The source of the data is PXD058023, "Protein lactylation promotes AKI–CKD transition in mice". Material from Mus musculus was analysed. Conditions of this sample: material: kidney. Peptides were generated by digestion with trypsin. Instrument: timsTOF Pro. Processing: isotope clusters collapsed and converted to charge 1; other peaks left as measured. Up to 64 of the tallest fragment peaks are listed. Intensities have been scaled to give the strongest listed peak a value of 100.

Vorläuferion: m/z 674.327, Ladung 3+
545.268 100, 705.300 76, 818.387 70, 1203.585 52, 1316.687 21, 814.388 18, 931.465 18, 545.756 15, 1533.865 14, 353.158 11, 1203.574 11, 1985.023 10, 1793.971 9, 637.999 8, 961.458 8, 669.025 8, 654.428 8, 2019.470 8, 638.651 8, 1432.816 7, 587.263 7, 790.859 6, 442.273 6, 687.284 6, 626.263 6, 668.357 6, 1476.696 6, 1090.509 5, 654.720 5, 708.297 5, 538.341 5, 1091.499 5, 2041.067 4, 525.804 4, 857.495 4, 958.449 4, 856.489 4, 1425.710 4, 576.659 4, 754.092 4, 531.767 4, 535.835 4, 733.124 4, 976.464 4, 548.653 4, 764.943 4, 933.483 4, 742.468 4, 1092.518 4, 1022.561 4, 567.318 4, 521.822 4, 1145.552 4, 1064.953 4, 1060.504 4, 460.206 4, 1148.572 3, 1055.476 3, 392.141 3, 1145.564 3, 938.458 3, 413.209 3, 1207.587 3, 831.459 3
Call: unknown